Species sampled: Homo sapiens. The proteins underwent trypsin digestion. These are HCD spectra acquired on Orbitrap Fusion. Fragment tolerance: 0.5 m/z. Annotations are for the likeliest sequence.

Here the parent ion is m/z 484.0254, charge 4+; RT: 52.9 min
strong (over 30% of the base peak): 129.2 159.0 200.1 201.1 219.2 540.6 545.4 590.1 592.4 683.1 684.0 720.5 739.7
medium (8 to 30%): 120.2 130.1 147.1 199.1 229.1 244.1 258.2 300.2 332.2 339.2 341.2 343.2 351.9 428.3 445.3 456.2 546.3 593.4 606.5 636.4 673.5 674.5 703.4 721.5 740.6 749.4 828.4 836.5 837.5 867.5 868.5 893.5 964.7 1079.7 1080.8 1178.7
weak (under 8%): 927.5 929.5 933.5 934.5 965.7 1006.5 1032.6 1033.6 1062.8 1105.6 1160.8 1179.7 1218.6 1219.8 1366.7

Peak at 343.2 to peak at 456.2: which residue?
Gap: 113.0 | Match: leucine or isoleucine (L/I) | Residue mass: 113.1

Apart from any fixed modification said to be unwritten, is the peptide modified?
No, none.

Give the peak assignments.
[(129.2, "y1-H2O"), (147.1, "y1"), (159.0, "imm W"), (201.1, "a2"), (229.1, "b2"), (343.2, "b3"), (428.3, "a4"), (456.2, "b4"), (540.6, "y9++"), (545.4, "y5"), (546.3, "y5 13C"), (590.1, "y10++"), (673.5, "y6"), (683.1, "y11++"), (739.7, "y12++"), (828.4, "b14-H2O++"), (836.5, "y7"), (964.7, "y8"), (965.7, "y8 13C"), (1079.7, "y9"), (1080.8, "y9 13C"), (1160.8, "y10-H2O"), (1178.7, "y10"), (1179.7, "y10 13C")]

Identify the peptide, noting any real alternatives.
VENLLWVDKYKPTSLK
Posterior probability: 99%